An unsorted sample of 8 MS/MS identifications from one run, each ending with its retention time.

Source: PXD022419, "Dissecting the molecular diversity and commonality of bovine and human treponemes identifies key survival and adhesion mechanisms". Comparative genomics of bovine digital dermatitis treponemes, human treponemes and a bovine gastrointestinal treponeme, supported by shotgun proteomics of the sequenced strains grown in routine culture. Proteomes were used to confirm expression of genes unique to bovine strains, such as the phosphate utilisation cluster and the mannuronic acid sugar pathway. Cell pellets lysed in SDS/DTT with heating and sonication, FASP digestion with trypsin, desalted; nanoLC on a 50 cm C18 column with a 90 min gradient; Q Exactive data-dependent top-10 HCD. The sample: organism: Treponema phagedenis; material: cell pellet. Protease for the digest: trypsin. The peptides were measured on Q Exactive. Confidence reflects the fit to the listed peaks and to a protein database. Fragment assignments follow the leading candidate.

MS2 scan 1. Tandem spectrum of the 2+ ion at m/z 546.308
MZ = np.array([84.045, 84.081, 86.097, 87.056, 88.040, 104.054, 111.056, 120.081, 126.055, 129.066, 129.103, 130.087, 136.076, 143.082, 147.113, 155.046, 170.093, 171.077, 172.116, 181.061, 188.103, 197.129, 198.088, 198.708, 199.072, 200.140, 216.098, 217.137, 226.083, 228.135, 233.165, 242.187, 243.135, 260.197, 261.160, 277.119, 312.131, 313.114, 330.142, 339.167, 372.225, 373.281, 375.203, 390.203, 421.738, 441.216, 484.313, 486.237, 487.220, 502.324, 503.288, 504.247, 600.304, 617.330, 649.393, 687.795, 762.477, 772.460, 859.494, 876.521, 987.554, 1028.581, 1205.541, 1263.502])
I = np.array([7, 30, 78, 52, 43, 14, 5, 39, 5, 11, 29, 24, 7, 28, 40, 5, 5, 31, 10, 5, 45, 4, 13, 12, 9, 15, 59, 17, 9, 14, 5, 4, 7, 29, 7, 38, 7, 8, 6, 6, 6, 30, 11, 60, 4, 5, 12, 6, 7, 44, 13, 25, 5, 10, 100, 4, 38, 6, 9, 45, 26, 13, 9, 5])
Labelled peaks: 649.393 is y5 | 86.097 is immonium L/I | 390.203 is internal IFE | 216.098 is b2 | 87.056 is a1 | 876.521 is y7 | 188.103 is a2 | 502.324 is y4 | 147.113 is y1 | 120.081 is immonium F | 277.119 is internal FE | 762.477 is y6 | 84.081 is immonium K-NH3 | 373.281 is y3 | 260.197 is y2 | 129.103 is y1-H2O | 504.247 is internal NIFE | 130.087 is y1-NH3 | 200.140 is internal NI-CO | 228.135 is internal NI | 503.288 is internal IFEL | 198.088 is b2-H2O | 484.313 is y4-H2O | 375.203 is internal NIF | 199.072 is b2-NH3 | 859.494 is y7-NH3 | 313.114 is b3-NH3 | 261.160 is internal IF | 84.045 is immonium E-H2O | 243.135 is internal EL | 312.131 is b3-H2O | 330.142 is b3 | 233.165 is internal IF-CO | 242.187 is y2-H2O
Top hit: NTNIFELLK
ID confidence: firm, 99%
Other contenders: none
Retention time: 64.6 min

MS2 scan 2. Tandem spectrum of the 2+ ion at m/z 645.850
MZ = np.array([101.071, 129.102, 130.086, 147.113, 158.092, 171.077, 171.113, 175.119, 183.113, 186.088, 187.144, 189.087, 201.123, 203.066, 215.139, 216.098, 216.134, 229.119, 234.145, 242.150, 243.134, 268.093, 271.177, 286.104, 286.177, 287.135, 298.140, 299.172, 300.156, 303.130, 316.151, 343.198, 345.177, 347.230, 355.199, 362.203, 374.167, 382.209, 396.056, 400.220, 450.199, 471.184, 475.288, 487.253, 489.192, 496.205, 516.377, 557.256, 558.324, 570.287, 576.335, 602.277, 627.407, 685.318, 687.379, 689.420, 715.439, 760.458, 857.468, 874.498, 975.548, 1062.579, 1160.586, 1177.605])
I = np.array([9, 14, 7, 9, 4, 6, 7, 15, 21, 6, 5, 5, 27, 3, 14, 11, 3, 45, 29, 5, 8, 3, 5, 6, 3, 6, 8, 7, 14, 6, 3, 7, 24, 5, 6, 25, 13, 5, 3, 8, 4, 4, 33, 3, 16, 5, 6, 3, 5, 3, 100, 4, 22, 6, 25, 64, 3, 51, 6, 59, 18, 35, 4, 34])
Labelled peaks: 576.335 is y5 | 689.420 is y6 | 874.498 is y8 | 760.458 is y7 | 229.119 is b2 | 1062.579 is y10 | 1177.605 is y11 | 475.288 is y4 | 234.145 is y2 | 201.123 is a2 | 362.203 is y3 | 345.177 is y3-NH3 | 975.548 is y9 | 129.102 is y1-H2O | 215.139 is internal IT | 374.167 is internal STNA | 216.098 is internal TN | 147.113 is y1 | 101.071 is immonium Q | 298.140 is b3-H2O | 400.220 is internal TNAI | 343.198 is internal TLQ | 299.172 is internal NAI | 130.086 is y1-NH3 | 857.468 is y8-NH3 | 287.135 is internal TNA | 186.088 is internal NA | 303.130 is internal STN | 171.077 is internal ST-H2O | 189.087 is internal ST | 242.150 is internal LQ | 187.144 is internal IT-CO | 558.324 is y5-H2O | 1160.586 is y11-NH3 | 602.277 is b6 | 158.092 is internal NA-CO | 216.134 is y2-H2O | 286.177 is internal AIT | 203.066 is internal DS | 316.151 is b3
Top hit: IDSTNAITLQSK
ID confidence: firm, 99%
Other contenders: none
Retention time: 36.4 min

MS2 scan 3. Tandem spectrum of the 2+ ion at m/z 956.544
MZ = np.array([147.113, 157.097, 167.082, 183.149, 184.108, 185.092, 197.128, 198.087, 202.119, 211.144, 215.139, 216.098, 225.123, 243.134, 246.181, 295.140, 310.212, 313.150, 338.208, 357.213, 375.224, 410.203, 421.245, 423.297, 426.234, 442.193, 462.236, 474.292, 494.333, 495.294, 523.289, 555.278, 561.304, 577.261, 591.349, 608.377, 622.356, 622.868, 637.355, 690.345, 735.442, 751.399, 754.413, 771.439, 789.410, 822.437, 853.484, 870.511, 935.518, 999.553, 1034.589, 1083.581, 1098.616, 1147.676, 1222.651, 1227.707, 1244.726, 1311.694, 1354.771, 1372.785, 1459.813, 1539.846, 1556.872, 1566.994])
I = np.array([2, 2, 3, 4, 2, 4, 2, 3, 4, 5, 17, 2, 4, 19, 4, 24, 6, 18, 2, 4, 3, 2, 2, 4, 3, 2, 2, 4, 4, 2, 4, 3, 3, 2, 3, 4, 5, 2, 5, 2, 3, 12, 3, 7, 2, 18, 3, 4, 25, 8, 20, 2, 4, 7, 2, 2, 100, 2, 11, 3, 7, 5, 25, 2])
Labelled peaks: 1244.726 is y11 | 935.518 is y8 | 1556.872 is y14 | 295.140 is internal PSQ-H2O | 1034.589 is y9 | 243.134 is b2 | 822.437 is y7 | 313.150 is internal PSQ | 215.139 is a2 | 751.399 is y6 | 1354.771 is y12-H2O | 1459.813 is y13 | 1147.676 is y10 | 310.212 is internal PIV | 637.355 is y5 | 622.356 is internal PSQPIV | 211.144 is internal LP | 1539.846 is y14-NH3 | 494.333 is internal PIVLA | 183.149 is internal LP-CO | 185.092 is internal PS | 523.289 is internal PSQPI | 423.297 is internal PIVL | 225.123 is b2-H2O | 474.292 is y4 | 246.181 is y2 | 357.213 is y3-H2O | 608.377 is internal PIVLAN | 167.082 is internal PS-H2O | 1372.785 is y12 | 426.234 is internal LPSQ | 375.224 is y3 | 198.087 is internal SQ-H2O | 622.868 is y11++ | 1227.707 is y11-NH3 | 147.113 is y1 | 216.098 is internal SQ | 338.208 is b3-H2O | 157.097 is internal PS-CO | 410.203 is internal PSQP | 462.236 is internal LANY
Top hit: ELLPSQPIVLANYVEVK
ID confidence: firm, 99%
Other contenders: none
Retention time: 69.4 min

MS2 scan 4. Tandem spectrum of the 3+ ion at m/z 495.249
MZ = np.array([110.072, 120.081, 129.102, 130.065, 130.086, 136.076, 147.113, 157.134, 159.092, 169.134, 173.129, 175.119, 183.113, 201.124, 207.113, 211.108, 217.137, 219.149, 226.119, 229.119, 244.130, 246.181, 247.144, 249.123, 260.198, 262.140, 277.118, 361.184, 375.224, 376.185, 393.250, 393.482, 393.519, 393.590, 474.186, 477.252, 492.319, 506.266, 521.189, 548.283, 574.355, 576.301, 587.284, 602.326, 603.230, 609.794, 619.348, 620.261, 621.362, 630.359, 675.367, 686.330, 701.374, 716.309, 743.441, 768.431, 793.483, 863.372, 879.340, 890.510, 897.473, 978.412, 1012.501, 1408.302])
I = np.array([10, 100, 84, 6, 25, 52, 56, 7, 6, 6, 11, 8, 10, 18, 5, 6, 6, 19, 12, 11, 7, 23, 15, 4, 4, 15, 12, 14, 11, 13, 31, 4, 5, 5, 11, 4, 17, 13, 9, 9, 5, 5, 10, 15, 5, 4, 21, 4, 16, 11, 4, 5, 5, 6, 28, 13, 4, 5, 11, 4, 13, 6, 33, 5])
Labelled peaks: 120.081 is immonium F | 129.102 is y1-H2O | 147.113 is y1 | 1012.501 is y8 | 393.250 is y3 | 130.086 is y1-NH3 | 246.181 is y2 | 219.149 is internal VF-CO | 201.124 is a2 | 492.319 is y4 | 621.362 is y5 | 247.144 is internal VF | 376.185 is internal FEV | 768.431 is y6 | 897.473 is y7 | 277.118 is internal EF | 474.186 is internal DDKD | 229.119 is b2 | 521.189 is internal DEFE | 244.130 is internal DK | 211.108 is b2-H2O | 716.309 is b6 | 863.372 is b7 | 249.123 is internal EF-CO
Top hit: LDDKDEFEVFVK
ID confidence: firm, 99%
Other contenders: none
Retention time: 52.5 min

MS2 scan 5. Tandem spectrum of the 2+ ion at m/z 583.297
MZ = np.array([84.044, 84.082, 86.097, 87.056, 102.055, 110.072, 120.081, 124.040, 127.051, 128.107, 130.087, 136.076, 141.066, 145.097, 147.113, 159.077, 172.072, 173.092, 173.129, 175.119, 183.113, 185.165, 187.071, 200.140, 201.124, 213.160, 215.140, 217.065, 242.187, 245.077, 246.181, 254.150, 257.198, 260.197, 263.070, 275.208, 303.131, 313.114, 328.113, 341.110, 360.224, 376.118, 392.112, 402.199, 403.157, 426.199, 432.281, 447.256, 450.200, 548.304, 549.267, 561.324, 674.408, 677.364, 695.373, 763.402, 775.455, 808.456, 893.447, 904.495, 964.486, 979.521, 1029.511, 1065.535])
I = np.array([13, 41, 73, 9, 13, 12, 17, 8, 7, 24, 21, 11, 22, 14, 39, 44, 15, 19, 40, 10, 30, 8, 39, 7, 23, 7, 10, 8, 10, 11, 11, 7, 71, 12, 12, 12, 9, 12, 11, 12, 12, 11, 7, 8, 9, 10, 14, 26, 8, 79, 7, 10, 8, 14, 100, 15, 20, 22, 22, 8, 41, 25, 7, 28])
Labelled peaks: 695.373 is y6 | 548.304 is y5 | 86.097 is immonium L/I | 159.077 is a2 | 84.082 is immonium K-NH3 | 187.071 is b2 | 147.113 is y1 | 447.256 is y4 | 979.521 is y9 | 808.456 is y7 | 130.087 is y1-NH3 | 120.081 is immonium F | 172.072 is internal GN | 677.364 is y6-H2O | 84.044 is immonium E-H2O | 102.055 is immonium E | 341.110 is b4-NH3 | 360.224 is y3 | 246.181 is y2 | 87.056 is immonium N | 303.131 is internal TSN | 904.495 is y8-H2O | 450.200 is internal FTSN | 402.199 is internal TSNV
Top hit: GEGNLFTSNVK
ID confidence: firm, 99%
Other contenders: none
Retention time: 38.4 min

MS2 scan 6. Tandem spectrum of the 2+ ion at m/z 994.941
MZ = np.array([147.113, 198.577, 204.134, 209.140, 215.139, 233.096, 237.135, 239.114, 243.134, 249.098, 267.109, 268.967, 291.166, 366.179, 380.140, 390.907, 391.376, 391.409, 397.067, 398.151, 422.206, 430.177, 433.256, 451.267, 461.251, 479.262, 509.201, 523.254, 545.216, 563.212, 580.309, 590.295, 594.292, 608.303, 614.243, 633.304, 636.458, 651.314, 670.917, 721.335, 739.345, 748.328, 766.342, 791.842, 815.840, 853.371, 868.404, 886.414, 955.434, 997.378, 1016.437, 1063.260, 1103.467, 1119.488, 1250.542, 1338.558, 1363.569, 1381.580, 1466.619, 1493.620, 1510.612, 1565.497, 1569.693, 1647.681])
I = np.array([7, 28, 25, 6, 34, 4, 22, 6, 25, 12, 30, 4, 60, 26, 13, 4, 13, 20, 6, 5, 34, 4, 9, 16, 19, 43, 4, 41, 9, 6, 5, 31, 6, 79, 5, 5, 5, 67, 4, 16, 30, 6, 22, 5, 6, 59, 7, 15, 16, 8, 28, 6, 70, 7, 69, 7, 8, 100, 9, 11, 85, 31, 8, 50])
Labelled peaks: 1381.580 is y13 | 1510.612 is y14 | 608.303 is b5 | 1103.467 is y11 | 1250.542 is y12 | 651.314 is y7 | 291.166 is y3 | 853.371 is y9 | 1647.681 is y15 | 479.262 is b4 | 523.254 is y5 | 422.206 is y4 | 215.139 is a2 | 590.295 is b5-H2O | 739.345 is b6 | 267.109 is internal HE | 1016.437 is y10 | 366.179 is internal VHE | 243.134 is b2 | 204.134 is y2 | 766.342 is y8 | 237.135 is internal VH | 461.251 is b4-H2O | 451.267 is a4 | 721.335 is b6-H2O | 955.434 is b8-H2O | 886.414 is b7 | 380.140 is internal HEM-H2O | 249.098 is internal HE-H2O | 1466.619 is b13 | 545.216 is internal HEMF | 1363.569 is y13-H2O | 1338.558 is b11 | 147.113 is y1 | 868.404 is b7-H2O | 594.292 is y6 | 209.140 is internal VH-CO | 239.114 is internal HE-CO | 748.328 is y8-H2O | 580.309 is a5 | 398.151 is internal HEM | 633.304 is y7-H2O | 233.096 is internal TM
Top hit: EIVHEMFSYSDGATMSGK
ID confidence: firm, 99%
Other contenders: none
Retention time: 50.0 min

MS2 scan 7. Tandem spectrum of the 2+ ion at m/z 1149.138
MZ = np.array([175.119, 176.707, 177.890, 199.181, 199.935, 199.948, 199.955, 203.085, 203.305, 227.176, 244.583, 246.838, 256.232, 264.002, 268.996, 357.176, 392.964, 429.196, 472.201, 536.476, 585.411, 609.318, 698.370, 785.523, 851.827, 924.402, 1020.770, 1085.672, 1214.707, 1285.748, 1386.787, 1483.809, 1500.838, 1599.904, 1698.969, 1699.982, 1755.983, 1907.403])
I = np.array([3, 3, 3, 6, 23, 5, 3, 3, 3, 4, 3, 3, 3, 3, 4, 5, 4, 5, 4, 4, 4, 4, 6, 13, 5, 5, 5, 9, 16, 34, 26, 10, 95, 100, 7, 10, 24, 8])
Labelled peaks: 1599.904 is y15 | 1500.838 is y14 | 1285.748 is y12 | 1386.787 is y13 | 1755.983 is y17 | 1214.707 is y11 | 785.523 is y7 | 1699.982 is y16 isotope | 1483.809 is y14-NH3 | 1085.672 is y10 | 1698.969 is y16 | 698.370 is b7 | 199.181 is a2 | 429.196 is internal IEDA | 227.176 is b2 | 585.411 is y5 | 175.119 is y1
Top hit: IIEDAGVVNTAENSVSLALLLR
ID confidence: firm, 99%
Other contenders: none
Retention time: 79.9 min

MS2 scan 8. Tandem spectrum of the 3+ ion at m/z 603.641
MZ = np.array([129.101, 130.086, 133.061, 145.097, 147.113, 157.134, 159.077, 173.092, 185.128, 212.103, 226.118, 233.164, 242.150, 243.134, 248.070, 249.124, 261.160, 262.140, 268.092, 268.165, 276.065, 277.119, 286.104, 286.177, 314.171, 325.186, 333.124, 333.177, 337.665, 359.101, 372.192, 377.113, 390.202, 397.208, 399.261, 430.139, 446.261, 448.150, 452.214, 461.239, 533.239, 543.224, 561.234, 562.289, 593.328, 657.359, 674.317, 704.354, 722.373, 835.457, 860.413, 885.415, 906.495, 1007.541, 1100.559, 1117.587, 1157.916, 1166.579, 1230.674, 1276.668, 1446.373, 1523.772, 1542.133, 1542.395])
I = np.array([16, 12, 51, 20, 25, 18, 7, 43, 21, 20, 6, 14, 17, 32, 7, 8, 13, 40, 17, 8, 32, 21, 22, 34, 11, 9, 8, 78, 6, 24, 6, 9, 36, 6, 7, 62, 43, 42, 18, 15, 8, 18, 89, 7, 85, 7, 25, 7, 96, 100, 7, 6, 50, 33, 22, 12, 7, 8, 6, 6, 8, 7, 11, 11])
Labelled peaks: 835.457 is y7 | 722.373 is y6 | 561.234 is b5 | 593.328 is y5 | 333.177 is y3 | 430.139 is b4-H2O | 906.495 is y8 | 173.092 is internal TA | 446.261 is y4 | 448.150 is b4 | 262.140 is y2 | 390.202 is internal LEF | 286.177 is internal TAL | 1007.541 is y9 | 276.065 is b2 | 243.134 is internal LE | 674.317 is b6 | 147.113 is y1 | 359.101 is b3-H2O | 277.119 is internal EF | 185.128 is internal AL | 145.097 is internal TA-CO | 543.224 is b5-H2O | 157.134 is internal AL-CO | 242.150 is internal LQ | 129.101 is y1-H2O | 461.239 is internal ALEF | 233.164 is internal FI-CO | 261.160 is internal FI | 130.086 is y1-NH3 | 1117.587 is y10-H2O | 314.171 is internal ALE | 377.113 is b3 | 249.124 is internal EF-CO | 333.124 is internal C(cam)TA | 533.239 is a5 | 268.165 is internal TAL-H2O | 399.261 is internal TALL | 248.070 is a2 | 1230.674 is y11-H2O | 372.192 is internal LEF-H2O | 885.415 is b8-H2O
Top hit: DC(cam)TALLQTALEFIADK
ID confidence: firm, 99%
Other contenders: none
Retention time: 95.1 min